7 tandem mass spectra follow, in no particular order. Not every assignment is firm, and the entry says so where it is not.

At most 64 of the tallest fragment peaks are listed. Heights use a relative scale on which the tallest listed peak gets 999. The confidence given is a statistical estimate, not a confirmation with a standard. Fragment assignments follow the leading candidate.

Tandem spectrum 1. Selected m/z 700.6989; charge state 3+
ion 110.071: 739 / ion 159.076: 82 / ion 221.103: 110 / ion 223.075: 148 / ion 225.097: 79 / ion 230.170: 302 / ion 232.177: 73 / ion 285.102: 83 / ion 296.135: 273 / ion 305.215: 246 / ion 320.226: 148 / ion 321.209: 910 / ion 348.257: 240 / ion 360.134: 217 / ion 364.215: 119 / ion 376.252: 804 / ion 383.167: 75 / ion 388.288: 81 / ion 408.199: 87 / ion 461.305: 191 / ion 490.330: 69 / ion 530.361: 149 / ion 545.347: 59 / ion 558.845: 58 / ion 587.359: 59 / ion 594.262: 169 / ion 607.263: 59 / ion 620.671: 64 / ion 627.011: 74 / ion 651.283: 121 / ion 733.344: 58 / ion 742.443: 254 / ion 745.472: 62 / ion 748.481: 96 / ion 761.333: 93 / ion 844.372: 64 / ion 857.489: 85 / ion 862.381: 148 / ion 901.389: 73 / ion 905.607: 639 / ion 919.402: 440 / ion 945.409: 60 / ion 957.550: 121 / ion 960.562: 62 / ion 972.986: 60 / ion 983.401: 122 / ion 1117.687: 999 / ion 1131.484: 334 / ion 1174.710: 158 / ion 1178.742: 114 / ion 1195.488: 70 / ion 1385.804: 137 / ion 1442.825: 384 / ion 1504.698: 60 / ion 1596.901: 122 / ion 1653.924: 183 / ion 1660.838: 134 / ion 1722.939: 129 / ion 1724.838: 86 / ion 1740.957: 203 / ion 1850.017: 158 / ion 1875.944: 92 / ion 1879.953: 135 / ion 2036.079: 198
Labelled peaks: {"223.075": "y2 +M[Oxidation]G", "360.134": "y3 +H", "983.401": "y12", "1195.488": "y14 +PD", "1724.838": "y16 +PK[TMTpro]", "376.252": "b1 +[TMTpro]-A", "905.607": "b3 +PK[TMTpro]", "1117.687": "b5 +PD", "1174.710": "b6 +G", "1385.804": "b9 +PGG", "1442.825": "b10 +G", "1596.901": "b12 +PG", "1653.924": "b13 +G", "1740.957": "b14 +S", "159.076": "y2-CH4SO", "296.135": "y3-CH4SO", "383.167": "y4-CH4SO", "594.262": "y7-CH4SO", "651.283": "y8-CH4SO", "862.381": "y11-CH4SO", "919.402": "y12-CH4SO", "1131.484": "y14-CH4SO", "1660.838": "y16-CH4SO", "1722.939": "b14-H2O", "348.257": "a1", "225.097": "int(SH)", "285.102": "int(HM[Oxidation])", "530.361": "int(PK[TMTpro])", "742.443": "int(PK[TMTpro]PD)", "110.071": "Imm-H", "305.215": "cleaved tag"}
Interpretation: [TMTpro]-APK[TMTpro]PDGPGGGPGGSHM[Oxidation]G
ID confidence: 99%
Close rivals: nothing close
PTMs: a TMTpro tag on the N-terminus, a TMTpro tag on K3 and oxidation on M16
Calculated mass: 2099.0715 Da
Share of listed intensity explained: 66%
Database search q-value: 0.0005

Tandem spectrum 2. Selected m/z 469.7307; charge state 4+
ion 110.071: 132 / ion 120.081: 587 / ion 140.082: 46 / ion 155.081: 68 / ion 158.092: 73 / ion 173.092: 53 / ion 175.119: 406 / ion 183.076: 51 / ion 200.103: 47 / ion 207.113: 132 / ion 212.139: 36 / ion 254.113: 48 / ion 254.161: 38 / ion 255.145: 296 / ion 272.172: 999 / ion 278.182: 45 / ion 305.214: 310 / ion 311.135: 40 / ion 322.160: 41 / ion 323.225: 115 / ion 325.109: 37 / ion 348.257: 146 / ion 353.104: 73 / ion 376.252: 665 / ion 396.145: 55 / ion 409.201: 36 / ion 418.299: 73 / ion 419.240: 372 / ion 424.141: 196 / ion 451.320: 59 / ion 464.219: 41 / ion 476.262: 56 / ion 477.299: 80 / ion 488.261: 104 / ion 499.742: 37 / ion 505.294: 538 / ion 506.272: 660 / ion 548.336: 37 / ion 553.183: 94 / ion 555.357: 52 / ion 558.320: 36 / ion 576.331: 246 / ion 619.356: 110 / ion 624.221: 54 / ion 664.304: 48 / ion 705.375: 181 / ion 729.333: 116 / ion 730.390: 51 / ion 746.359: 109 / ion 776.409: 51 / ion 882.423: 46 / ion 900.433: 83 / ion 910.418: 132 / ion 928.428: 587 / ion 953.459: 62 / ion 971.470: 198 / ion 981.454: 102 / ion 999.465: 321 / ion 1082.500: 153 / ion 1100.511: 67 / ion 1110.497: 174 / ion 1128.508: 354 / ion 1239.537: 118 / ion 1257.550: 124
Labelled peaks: -
Interpretation: not identified

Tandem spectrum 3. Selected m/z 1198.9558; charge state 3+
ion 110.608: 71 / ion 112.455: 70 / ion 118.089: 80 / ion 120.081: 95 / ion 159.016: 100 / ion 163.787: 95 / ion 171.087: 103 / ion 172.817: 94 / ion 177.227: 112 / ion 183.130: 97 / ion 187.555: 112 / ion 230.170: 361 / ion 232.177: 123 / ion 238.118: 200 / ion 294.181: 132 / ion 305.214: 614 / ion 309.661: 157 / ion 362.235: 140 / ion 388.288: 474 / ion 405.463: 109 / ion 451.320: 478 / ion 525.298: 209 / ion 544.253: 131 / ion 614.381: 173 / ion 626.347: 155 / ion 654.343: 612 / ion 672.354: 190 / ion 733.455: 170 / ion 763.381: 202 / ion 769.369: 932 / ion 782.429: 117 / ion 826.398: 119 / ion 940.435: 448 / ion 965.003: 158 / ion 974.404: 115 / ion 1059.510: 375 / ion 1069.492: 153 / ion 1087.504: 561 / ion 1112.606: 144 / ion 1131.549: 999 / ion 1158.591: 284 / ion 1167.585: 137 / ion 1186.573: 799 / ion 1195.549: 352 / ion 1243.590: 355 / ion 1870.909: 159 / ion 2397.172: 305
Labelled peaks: {"451.320": "y1 +K[+304.2071]", "614.381": "y2 +Y", "763.381": "y3 +C[+45.9877]", "1195.549": "y7", "362.235": "b1 +[+304.2071]-G", "525.298": "b2 +Y", "654.343": "b3 +E", "769.369": "b4 +N[+0.9840]", "826.398": "b5 +G", "940.435": "b6 +N", "1087.504": "b7 +F", "1186.573": "b8 +V", "1243.590": "b9 +G", "1131.549": "y7-CH4SO", "1069.492": "b7-H2O", "626.347": "a3", "1059.510": "a7", "733.455": "int(SNVK[+304.2071])", "120.081": "Imm-F", "305.214": "cleaved tag"}
Interpretation: [+304.2071]-GYEN[+0.9840]GNFVGPTIISNVK[+304.2071]PSM[+15.9949]TC[+45.9877]YK[+304.2071]
ID confidence: 75%
Close rivals: [+304.2071]-GYEN[+0.9840]GNFVGPTIISNVK[+304.2071]P[+15.9949]SMTC[+45.9877]YK[+304.2071] - 10%
The peaks do not settle the modification site.

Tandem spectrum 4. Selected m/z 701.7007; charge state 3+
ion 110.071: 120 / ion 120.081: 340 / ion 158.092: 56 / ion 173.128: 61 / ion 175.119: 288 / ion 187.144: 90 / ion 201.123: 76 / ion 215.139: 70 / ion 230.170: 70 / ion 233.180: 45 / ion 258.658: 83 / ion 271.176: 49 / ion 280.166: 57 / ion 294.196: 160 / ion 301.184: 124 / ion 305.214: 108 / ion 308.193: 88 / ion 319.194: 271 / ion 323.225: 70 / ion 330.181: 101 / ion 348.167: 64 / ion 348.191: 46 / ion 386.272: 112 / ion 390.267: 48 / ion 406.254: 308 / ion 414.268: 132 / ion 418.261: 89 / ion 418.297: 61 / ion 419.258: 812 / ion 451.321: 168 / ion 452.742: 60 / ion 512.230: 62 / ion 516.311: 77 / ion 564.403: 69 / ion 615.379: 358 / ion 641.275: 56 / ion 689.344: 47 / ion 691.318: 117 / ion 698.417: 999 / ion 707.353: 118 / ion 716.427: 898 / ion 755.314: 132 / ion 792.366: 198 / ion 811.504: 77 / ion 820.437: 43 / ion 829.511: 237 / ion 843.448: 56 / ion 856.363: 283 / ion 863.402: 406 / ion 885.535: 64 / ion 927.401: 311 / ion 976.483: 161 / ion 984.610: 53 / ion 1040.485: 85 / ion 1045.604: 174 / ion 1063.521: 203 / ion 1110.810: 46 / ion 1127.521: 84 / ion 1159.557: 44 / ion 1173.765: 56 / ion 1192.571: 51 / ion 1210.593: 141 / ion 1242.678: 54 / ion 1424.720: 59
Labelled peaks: {"175.119": "y1 +R", "512.230": "y3 +M[Oxidation]W[Trp->Kynurenin]", "641.275": "y4 +E", "755.314": "y5 +N", "856.363": "y6 +T", "927.401": "y7 +A", "1040.485": "y8 +L", "1127.521": "y9 +S", "419.258": "b1 +[TMTpro]-N", "516.311": "b2 +P", "615.379": "b3 +V", "716.427": "b4 +T", "829.511": "b5 +I", "158.092": "y1-NH3", "348.167": "y2-NH3", "691.318": "y5-CH4SO", "792.366": "y6-CH4SO", "863.402": "y7-CH4SO", "976.483": "y8-CH4SO", "1063.521": "y9-CH4SO", "1210.593": "y10-CH4SO", "1424.720": "y12-CH4SO", "698.417": "b4-H2O", "811.504": "b5-H2O", "1045.604": "b7-H2O", "173.128": "int(VT-CO)", "187.144": "int(TI-CO)", "201.123": "int(VT)", "215.139": "int(TI)", "330.181": "int(IFS-H2O)", "348.191": "int(IFS)", "120.081": "Imm-F", "305.214": "cleaved tag"}
Interpretation: [TMTpro]-NPVTIFSLATNEM[Oxidation]W[Trp->Kynurenin]R
ID confidence: 90%
Close rivals: nothing close
PTMs: a TMTpro tag on the N-terminus, oxidation on M13 and oxidation to kynurenine on W14
Calculated mass: 2102.0791 Da
Share of listed intensity explained: 72%
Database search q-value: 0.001

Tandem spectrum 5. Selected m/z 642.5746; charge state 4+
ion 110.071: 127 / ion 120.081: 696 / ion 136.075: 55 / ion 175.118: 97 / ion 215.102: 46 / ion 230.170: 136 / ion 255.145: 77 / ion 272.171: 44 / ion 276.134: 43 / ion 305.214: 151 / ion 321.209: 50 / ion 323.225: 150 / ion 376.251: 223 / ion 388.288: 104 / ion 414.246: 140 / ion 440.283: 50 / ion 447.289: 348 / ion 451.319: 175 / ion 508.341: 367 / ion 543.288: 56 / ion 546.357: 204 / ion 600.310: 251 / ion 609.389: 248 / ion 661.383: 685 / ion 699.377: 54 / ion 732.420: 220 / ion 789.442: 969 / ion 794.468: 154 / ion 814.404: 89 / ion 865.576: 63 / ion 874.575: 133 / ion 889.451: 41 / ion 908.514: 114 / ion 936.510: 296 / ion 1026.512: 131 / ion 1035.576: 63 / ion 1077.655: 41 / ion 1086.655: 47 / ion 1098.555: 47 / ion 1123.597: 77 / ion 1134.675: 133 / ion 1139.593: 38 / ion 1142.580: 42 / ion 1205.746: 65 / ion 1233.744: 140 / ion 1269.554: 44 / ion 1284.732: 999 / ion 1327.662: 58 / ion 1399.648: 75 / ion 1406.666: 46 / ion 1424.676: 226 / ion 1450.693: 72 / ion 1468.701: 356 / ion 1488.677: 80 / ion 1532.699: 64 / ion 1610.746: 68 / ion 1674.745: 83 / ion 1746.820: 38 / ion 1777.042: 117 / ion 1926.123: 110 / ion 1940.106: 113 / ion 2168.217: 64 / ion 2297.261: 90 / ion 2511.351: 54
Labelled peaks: {"451.319": "y1 +K[TMTpro]", "508.341": "y2 +G", "609.389": "y3 +T", "794.468": "y5 +GQ", "1532.699": "y11", "376.251": "b1 +[TMTpro]-A", "447.289": "b2 +A", "546.357": "b3 +V", "661.383": "b4 +D", "732.420": "b5 +A", "789.442": "b6 +G", "936.510": "b7 +F", "1035.576": "b8 +V", "1399.648": "b11 +PND[Cation:Ca]", "1674.745": "b13 +M[Oxidation]Q", "1468.701": "y11-CH4SO", "1610.746": "b13-CH4SO", "908.514": "a7", "215.102": "int(VD)", "276.134": "int(AGF)", "120.081": "Imm-F", "305.214": "cleaved tag"}
Interpretation: [TMTpro]-AAVDAGFVPNDM[Oxidation]QVGQTGK[TMTpro] with a calcium ion in place of two protons (+37.947 Da); the site is not settled
ID confidence: 85%
Close rivals: another sequence or form - 15%

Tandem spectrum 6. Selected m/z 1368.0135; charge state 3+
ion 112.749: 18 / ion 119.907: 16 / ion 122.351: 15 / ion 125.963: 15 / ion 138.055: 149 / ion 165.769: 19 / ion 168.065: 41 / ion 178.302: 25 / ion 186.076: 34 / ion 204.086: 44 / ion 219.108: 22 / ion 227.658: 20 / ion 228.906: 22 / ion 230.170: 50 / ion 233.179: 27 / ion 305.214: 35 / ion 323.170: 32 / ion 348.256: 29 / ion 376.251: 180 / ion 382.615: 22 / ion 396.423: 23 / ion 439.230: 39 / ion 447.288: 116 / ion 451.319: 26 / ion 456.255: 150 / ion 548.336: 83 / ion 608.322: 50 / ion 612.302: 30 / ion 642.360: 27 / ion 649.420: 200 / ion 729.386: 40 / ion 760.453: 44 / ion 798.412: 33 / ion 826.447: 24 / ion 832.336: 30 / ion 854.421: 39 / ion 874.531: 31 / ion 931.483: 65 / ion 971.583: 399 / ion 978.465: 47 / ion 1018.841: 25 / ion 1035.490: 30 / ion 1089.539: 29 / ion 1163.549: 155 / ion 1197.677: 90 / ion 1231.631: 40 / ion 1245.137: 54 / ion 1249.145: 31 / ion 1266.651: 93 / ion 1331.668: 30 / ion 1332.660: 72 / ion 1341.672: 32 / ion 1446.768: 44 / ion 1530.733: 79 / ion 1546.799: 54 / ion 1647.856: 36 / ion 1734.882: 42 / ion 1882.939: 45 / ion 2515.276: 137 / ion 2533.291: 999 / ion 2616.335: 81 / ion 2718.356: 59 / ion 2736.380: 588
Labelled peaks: {"451.319": "y1 +K[TMTpro]", "649.420": "y3 +PT", "874.531": "y5 +PQ", "971.583": "y6 +P", "1197.677": "y8 +PE", "608.322": "b3 +[TMTpro]-SSE", "978.465": "b7", "1035.490": "b8 +G", "1163.549": "b9 +Q", "1530.733": "b13", "760.453": "y4-NH3", "323.170": "int(PPQ)", "305.214": "cleaved tag"}
Interpretation: [TMTpro]-SSEGPSEGQPAAQPEM[Oxidation]ESELETALEPEPPQPTK[TMTpro]
ID confidence: 70%
Close rivals: [TMTpro]-SSEGPSEGQPAAQP[Oxidation]EMESELETALEPEPPQPTK[TMTpro] - 15%
The peaks do not settle the modification site.

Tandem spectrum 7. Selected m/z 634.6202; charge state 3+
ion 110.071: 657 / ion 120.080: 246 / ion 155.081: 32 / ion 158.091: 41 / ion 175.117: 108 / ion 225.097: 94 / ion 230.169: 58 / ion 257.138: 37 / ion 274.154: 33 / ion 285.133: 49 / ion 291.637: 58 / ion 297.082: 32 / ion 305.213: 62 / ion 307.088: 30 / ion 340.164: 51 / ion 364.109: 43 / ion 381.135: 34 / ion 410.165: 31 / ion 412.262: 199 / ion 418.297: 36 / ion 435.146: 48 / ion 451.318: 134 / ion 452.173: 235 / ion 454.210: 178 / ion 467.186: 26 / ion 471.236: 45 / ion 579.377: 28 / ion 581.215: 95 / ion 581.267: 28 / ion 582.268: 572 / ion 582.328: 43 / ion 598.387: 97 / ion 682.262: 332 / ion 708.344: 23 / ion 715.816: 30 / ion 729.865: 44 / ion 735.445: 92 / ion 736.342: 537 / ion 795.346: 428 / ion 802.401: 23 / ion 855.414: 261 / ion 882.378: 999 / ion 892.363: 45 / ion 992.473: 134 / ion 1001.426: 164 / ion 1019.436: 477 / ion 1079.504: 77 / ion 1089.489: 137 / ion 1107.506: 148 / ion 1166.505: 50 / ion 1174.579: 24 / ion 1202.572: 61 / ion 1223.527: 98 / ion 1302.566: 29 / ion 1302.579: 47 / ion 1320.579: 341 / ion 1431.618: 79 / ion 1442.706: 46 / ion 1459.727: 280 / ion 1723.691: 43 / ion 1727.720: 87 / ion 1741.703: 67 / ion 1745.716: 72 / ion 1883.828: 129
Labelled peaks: {"175.117": "y1 +R", "381.135": "y3 +GC[+45.9877]", "452.173": "y4 +A", "581.215": "y5 +E", "682.262": "y6 +T", "795.346": "y7 +L", "882.378": "y8 +S", "1019.436": "y9 +H", "1166.505": "y10 +F", "1223.527": "y11 +G", "1320.579": "y12 +P", "454.210": "b1 +[+304.2071]-C[+45.9877]", "582.268": "b2 +Q", "736.342": "b4 +PG", "1107.506": "b7 +FHS", "1727.720": "b13", "158.091": "y1-NH3", "307.088": "y2-NH3", "364.109": "y3-NH3", "435.146": "y4-NH3", "1001.426": "y9-H2O", "1302.566": "y12-H2O", "1431.618": "y13-NH3", "715.816": "y13-H2O++", "1089.489": "b7-H2O", "1202.572": "b8-H2O", "708.344": "a4", "1079.504": "a7", "155.081": "int(PG)", "225.097": "int(HS)", "257.138": "int(FH-CO)", "285.133": "int(FH)", "110.071": "Imm-H", "120.080": "Imm-F", "305.213": "cleaved tag"}
Interpretation: [+304.2071]-C[+45.9877]QPGFHSLTEAGC[+45.9877]R
ID confidence: 90%
Close rivals: nothing close

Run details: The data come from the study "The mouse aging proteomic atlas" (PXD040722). Species sampled: Mus musculus. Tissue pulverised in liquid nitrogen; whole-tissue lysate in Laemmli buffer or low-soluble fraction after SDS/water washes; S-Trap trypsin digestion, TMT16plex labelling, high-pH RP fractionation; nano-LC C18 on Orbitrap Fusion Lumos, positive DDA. The proteins were cleaved with trypsin. Measured on Orbitrap Fusion Lumos.